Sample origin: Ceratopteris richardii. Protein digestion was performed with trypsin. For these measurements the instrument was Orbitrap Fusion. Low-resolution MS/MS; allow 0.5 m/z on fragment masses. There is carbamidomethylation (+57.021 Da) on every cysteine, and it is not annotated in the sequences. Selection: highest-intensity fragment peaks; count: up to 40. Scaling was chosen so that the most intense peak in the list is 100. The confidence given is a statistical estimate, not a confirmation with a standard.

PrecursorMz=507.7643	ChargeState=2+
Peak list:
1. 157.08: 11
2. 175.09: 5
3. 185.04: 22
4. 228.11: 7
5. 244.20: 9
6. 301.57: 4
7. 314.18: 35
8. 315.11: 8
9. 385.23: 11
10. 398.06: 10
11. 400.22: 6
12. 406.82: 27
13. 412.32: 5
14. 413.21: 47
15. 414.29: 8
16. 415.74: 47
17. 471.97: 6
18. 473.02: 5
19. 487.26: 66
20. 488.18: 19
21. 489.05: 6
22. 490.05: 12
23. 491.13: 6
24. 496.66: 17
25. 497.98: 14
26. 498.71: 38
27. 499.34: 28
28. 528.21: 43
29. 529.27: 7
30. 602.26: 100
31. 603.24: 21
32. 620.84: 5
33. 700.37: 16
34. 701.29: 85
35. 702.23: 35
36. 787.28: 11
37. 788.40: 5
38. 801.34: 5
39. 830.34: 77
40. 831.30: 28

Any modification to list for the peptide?
No, none to report.

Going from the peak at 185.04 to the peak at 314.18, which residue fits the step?
Here the gap is 129.14, a match for glutamate (E) with its residue mass of 129.04.

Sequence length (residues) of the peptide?
Number of residues: 9.

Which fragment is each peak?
{"y5": 602.26, "y6": 701.29, "y7": 830.34, "y4": 487.26, "b4": 413.21, "y7(2+)": 415.74, "b5": 528.21, "precursor-H2O(2+)": 498.71, "b3": 314.18, "y6 isotope": 702.23, "y7 isotope": 831.30, "y7-H2O(2+)": 406.82, "b2": 185.04, "y5 isotope": 603.24, "y4 isotope": 488.18, "a4": 385.23, "a2 or y1-H2O": 157.08, "y4(2+)": 244.20, "b4 isotope": 414.29, "b5 isotope": 529.27, "y1": 175.09, "y5(2+)": 301.57}

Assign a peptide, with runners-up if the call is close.
ALEVDPTNR, probability 0.99

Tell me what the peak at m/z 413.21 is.
At m/z 413.21 the ion is b4, which denotes the first 4 residues (ALEV), charge 1+.

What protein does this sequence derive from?
peptidylprolyl isomerase (KP509_39G059500, A0A8T2Q1T4), residues 515 to 523.